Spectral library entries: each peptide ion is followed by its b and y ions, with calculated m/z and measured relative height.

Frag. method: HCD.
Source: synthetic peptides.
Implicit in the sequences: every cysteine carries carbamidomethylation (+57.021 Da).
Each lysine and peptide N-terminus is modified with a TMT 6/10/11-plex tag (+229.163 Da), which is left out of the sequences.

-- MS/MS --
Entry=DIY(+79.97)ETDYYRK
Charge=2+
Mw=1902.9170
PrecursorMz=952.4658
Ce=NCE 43
345.197=1000 (b1) | 376.276=440 (y1) | 458.281=240 (b2) | 532.377=50 (y2) | 537.793=20 (y6++) | 695.440=50 (y3) |
764.832=20 (b9++) | 830.353=50 (b4) | 858.503=300 (y4) | 931.401=10 (b5) | 973.530=30 (y5) | 1046.428=90 (b6) |
1074.578=30 (y6) | 1203.621=10 (y7) | 1209.491=10 (b7)

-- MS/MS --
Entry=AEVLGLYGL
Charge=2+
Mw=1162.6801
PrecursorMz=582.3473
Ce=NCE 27
132.102=50 (y1) | 189.123=190 (y2) | 352.187=200 (y3) | 430.250=20 (b2) | 529.318=40 (b3) | 642.402=100 (b4) |
699.424=550 (b5) | 812.508=1000 (b6) | 975.571=210 (b7) | 1032.593=60 (b8)

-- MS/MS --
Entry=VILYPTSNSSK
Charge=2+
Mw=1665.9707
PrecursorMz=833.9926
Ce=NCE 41
329.239=1000 (b1) | 376.276=160 (y1) | 442.323=880 (b2) | 463.308=140 (y2) | 550.340=120 (y3) | 555.407=500 (b3) |
664.383=60 (y4) | 718.470=100 (b4) | 751.415=110 (y5) | 852.462=60 (y6) | 949.515=260 (y7) | 1112.578=60 (y8) |
1225.663=20 (y9)

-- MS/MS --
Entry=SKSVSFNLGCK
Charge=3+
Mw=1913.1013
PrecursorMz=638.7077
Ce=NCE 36
268.657=22 (y2++) | 317.202=44 (b1) | 337.734=67 (b2++) | 376.276=267 (y1) | 381.250=200 (b3++) | 430.784=311 (b4++) |
474.300=489 (b5++) | 536.306=244 (y2) | 547.834=311 (b6++) | 593.328=978 (y3) | 604.856=1000 (b7++) | 661.398=222 (b8++) |
674.460=44 (b2) | 689.908=133 (b9++) | 706.412=355 (y4) | 761.492=44 (b3) | 769.924=44 (b10++) | 799.460=44 (y10++) |
820.455=222 (y5) | 860.561=67 (b4) | 947.593=89 (b5) | 967.523=111 (y6) | 1054.555=222 (y7) | 1094.661=44 (b6) |
1153.624=22 (y8) | 1208.704=133 (b7) | 1240.656=44 (y9) | 1321.788=22 (b8)

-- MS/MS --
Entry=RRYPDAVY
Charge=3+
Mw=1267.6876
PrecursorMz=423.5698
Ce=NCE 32
182.081=350 (y1) | 271.690=20 (b2++) | 281.150=20 (y2) | 353.222=10 (b3++) | 401.748=20 (b4++) | 459.261=1000 (b5++) |
494.780=360 (b6++) | 544.314=80 (b7++)

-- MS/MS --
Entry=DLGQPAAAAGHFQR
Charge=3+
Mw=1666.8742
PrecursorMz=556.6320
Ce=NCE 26
175.119=40 (y1) | 294.156=80 (y4++) | 303.178=30 (y2) | 322.667=60 (y5++) | 345.197=10 (b1) | 358.185=100 (y6++) |
393.704=130 (y7++) | 429.222=140 (y8++) | 450.246=80 (y3) | 458.281=40 (b2) | 464.741=10 (y9++) | 513.267=430 (y10++) |
515.303=130 (b3) | 587.305=100 (y4) | 609.825=40 (b11++) | 643.361=1000 (b4) | 644.326=410 (y5) | 683.359=20 (b12++) |
715.363=310 (y6) | 747.389=40 (b13++) | 786.401=330 (y7) | 811.451=90 (b6) | 857.438=360 (y8) | 882.488=70 (b7) |
928.475=70 (y9) | 953.525=30 (b8) | 1024.562=20 (b9) | 1025.528=100 (y10) | 1081.584=30 (b10)

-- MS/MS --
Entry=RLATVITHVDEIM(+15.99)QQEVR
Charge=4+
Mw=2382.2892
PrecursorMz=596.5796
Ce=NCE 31
175.119=170 (y1) | 193.639=10 (b1++) | 274.187=170 (y2) | 330.177=10 (y5++) | 374.571=290 (b8+++) | 385.758=20 (b5++) |
386.271=20 (b1) | 403.230=90 (y3) | 403.695=60 (y6++) | 407.594=70 (b9+++) | 442.300=50 (b6++) | 445.936=800 (b10+++) |
460.237=50 (y7++) | 488.951=1000 (b11+++) | 492.824=400 (b7++) | 526.645=190 (b12+++) | 531.289=160 (y4) | 561.353=510 (b8++) |
575.657=230 (b13+++) | 610.887=70 (b9++) | 618.343=70 (b14+++) | 631.806=30 (y10++) | 659.347=350 (y5) | 661.029=40 (b15+++) |
668.401=170 (b10++) | 704.044=40 (b16+++) | 732.922=330 (b11++) | 806.383=400 (y6) | 807.401=180 (y13++) | 862.982=70 (b13++) |
919.467=100 (y7) | 984.640=70 (b7) | 1048.509=90 (y8) | 1163.536=210 (y9) | 1262.604=40 (y10)

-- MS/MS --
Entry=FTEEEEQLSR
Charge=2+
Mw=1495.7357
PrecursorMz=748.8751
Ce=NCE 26
175.119=790 (y1) | 262.151=150 (y2) | 375.235=120 (y3) | 377.239=940 (b1) | 478.286=290 (b2) | 503.294=980 (y4) |
607.329=610 (b3) | 632.336=740 (y5) | 736.371=780 (b4) | 761.379=590 (y6) | 865.414=1000 (b5) | 890.421=530 (y7) |
994.457=1000 (b6) | 1019.464=280 (y8) | 1120.512=960 (y9) | 1122.515=920 (b7) | 1235.599=340 (b8) | 1322.631=450 (b9)

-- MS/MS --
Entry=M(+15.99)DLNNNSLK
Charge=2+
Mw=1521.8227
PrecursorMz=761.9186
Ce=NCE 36
376.276=1000 (y1) | 377.206=95 (b1) | 489.360=333 (y2) | 492.233=238 (b2) | 576.392=333 (y3) | 605.317=95 (b3) |
690.435=286 (y4) | 719.360=48 (b4) | 804.478=286 (y5) | 918.521=381 (y6) | 947.445=48 (b6) | 1031.605=524 (y7) |
1034.477=48 (b7) | 1146.632=333 (y8)

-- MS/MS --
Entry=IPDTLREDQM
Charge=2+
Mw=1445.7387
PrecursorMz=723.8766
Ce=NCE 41
150.058=40 (y1) | 278.117=30 (y2) | 343.254=1000 (b1) | 393.144=20 (y3) | 440.307=10 (b2) | 463.287=70 (b6++) |
522.186=10 (y4) | 527.808=20 (b7++) | 555.334=390 (b3) | 585.322=280 (b8++) | 649.351=30 (b9++) | 656.382=230 (b4) |
678.288=40 (y5) | 769.466=70 (b5) | 791.372=40 (y6) | 892.419=400 (y7) | 1007.446=30 (y8) | 1104.499=380 (y9)

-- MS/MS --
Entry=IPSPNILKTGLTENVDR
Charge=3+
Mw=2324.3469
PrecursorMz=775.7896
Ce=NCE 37
175.119=440 (y1) | 290.146=30 (y2) | 343.254=1000 (b1) | 389.214=10 (y3) | 440.307=20 (b2) | 503.257=100 (y4) |
527.339=90 (b3) | 632.300=20 (y5) | 661.434=100 (b8++) | 681.383=50 (y10++) | 711.958=30 (b9++) | 733.348=50 (y6) |
737.925=70 (y11++) | 738.435=120 (b5) | 740.469=40 (b10++) | 794.467=40 (y12++) | 797.011=30 (b11++) | 846.432=20 (y7) |
851.519=40 (b6) | 900.015=250 (y14++) | 903.453=90 (y8) | 912.056=30 (b13++) | 943.531=60 (y15++) | 964.603=20 (b7) |
969.077=30 (b14++) | 992.057=740 (y16++) | 1004.501=120 (y9) | 1076.125=60 (b16++) | 1361.759=40 (y10) | 1474.843=20 (y11)

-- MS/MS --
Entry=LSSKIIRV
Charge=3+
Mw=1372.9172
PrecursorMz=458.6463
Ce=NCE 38
118.086=30 (y1) | 274.187=40 (y2) | 343.254=110 (b1) | 387.271=30 (y3) | 429.310=10 (y5++) | 430.286=60 (b2) |
437.792=1000 (b4++) | 472.826=30 (y6++) | 494.334=840 (b5++) | 500.355=30 (y4) | 516.342=190 (y7++) | 550.876=420 (b6++) |
1031.677=10 (y7)

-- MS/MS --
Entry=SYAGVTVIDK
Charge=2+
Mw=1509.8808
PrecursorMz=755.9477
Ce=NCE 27
317.202=200 (b1) | 376.276=1000 (y1) | 480.266=170 (b2) | 491.303=160 (y2) | 551.303=190 (b3) | 604.387=160 (y3) |
608.324=90 (b4) | 703.455=60 (y4) | 707.393=160 (b5) | 804.503=120 (y5) | 808.440=60 (b6) | 903.571=20 (y6) |
907.509=50 (b7) | 960.593=60 (y7) | 1020.593=40 (b8) | 1031.630=40 (y8) | 1135.620=110 (b9) | 1194.693=20 (y9)

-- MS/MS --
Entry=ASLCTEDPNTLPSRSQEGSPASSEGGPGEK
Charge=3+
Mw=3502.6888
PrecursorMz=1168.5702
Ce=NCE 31
301.207=30 (b1) | 376.276=50 (y1) | 388.239=20 (b2) | 501.323=30 (b3) | 622.820=20 (y11++) | 659.393=30 (y4) |
661.354=30 (b4) | 716.414=10 (y5) | 762.402=20 (b5) | 773.435=70 (y6) | 886.446=10 (b14++) | 891.444=40 (b6) |
902.478=20 (y7) | 989.510=20 (y8) | 1006.471=620 (b7) | 1037.006=90 (y19++) | 1058.513=60 (b17++) | 1076.542=10 (y9) |
1093.548=30 (y20++) | 1130.539=50 (b19++) | 1144.072=20 (y21++) | 1147.579=30 (y10) | 1201.093=10 (y22++) | 1214.584=20 (b21++) |
1244.632=50 (y11) | 1249.620=1000 (y23++) | 1307.133=30 (y24++) | 1318.615=10 (b10) | 1366.138=50 (b24++) | 1371.654=20 (y25++) |
1388.686=40 (y13) | 1394.648=10 (b25++) | 1423.159=20 (b26++) | 1431.699=20 (b11) | 1502.194=20 (y27++) | 1564.717=20 (b29++) |
1602.252=20 (y29++)